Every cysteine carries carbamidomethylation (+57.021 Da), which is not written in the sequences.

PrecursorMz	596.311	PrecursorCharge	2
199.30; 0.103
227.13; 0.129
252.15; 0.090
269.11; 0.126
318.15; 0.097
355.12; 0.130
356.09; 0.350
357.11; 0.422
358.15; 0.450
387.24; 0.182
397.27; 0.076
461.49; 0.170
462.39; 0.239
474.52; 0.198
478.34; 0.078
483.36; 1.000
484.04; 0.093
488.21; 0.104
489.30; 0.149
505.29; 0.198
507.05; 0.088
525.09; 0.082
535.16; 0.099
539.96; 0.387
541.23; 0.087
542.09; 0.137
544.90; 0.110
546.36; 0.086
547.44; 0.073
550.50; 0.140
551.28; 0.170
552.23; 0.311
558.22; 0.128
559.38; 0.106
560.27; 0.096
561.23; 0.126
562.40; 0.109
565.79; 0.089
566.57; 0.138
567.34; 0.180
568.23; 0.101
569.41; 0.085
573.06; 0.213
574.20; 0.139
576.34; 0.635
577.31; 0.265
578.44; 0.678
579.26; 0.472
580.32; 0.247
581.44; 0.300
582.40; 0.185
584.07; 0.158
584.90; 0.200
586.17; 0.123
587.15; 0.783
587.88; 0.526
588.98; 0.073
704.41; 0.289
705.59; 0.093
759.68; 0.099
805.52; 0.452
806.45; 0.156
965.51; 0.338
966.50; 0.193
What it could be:
  ILCTKSENAR, low
  ILCTKAENSR, low
The evidence is split between these peptides.
Precursor neutral mass: 1190.607 Da
Fragment assignments, assuming the first: 489.30 is y4 | 576.34 is y5 +S | 704.41 is y6 +K | 805.52 is y7 +T | 965.51 is y8 +C | 483.36 is y8^2+ | 539.96 is y9^2+ +L | 227.13 is b2 +IL | 387.24 is b3 +C | 488.21 is b4 +T | 199.30 is a2 | 587.15 is parent-18^2+ | 577.31 is y5 M+1 | 705.59 is y6 M+1 | 806.45 is y7 M+1 | 966.50 is y8 M+1

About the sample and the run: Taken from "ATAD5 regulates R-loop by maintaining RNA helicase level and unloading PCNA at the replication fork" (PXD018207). Sample species: Homo sapiens. HEK293T nuclear extracts, Strep-Tactin pull-down of Strep-tagII-ATAD5, desthiobiotin elution, SDS-PAGE, in-gel trypsin digestion; EASY-nLC 1200 with PepMap C18 column, Orbitrap Fusion Lumos MS/MS. Recorded for this sample: strain: HEK293T; material: nuclear extract; extract: Strep-Tactin pull-down. Digestion protease: trypsin. Fragment spectra were generated by CID and measured on Orbitrap Fusion Lumos. Fragments were measured at unit resolution, so match them within 0.5 m/z.